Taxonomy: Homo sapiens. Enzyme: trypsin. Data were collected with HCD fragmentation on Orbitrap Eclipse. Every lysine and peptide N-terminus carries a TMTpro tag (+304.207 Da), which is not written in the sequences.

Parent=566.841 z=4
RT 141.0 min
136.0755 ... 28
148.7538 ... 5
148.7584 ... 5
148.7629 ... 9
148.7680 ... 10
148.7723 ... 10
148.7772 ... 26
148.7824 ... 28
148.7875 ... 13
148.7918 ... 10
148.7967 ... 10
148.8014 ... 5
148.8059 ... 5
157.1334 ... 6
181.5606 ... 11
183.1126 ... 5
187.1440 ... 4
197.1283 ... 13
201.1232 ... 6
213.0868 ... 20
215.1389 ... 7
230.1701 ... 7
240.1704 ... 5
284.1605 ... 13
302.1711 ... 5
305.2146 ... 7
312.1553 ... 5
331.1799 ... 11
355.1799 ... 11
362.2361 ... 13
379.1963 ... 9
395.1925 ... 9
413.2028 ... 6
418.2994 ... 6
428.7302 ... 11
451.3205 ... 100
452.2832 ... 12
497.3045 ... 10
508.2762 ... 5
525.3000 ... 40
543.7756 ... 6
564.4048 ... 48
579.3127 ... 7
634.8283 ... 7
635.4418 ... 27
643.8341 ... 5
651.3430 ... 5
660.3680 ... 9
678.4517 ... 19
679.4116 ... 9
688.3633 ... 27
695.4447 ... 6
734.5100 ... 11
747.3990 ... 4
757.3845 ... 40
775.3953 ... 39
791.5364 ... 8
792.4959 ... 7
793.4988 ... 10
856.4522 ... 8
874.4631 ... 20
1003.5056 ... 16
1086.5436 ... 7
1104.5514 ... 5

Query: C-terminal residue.
Lysine (K).

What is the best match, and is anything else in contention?
GYYSVETVTLLVALK
Conf.: very strong

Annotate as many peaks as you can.
451.3205 = y(1), 564.4048 = y(2), 635.4418 = y(3), 734.5100 = y(4), 362.2361 = b(1), 525.3000 = b(2), 688.3633 = b(3), 775.3953 = b(4), 874.4631 = b(5), 1003.5056 = b(6), 1104.5514 = b(7), 757.3845 = b(4)-H2O, 856.4522 = b(5)-H2O, 1086.5436 = b(7)-H2O, 497.3045 = a(2), 660.3680 = a(3), 747.3990 = a(4), 183.1126 = TV-H2O internal, 187.1440 = TL-CO internal, 197.1283 = TL-H2O internal, 201.1232 = TV internal, 215.1389 = TL internal, 284.1605 = TVT-H2O internal, 302.1711 = TVT internal, 136.0755 = imm Y, 305.2146 = cleaved tag

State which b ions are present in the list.
b1, b2, b3, b4, b5, b6 and b7.

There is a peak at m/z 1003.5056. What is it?
The ion b(6) gives the peak at m/z 1003.5056; it corresponds to the first 6 residues (GYYSVE), charge 1+.

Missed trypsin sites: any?
None.

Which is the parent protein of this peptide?
Serine/threonine-protein phosphatase 2A catalytic subunit alpha isoform (PPP2CA, P67775), residues 90 to 104; the same sequence is also encoded elsewhere (other genes: 1).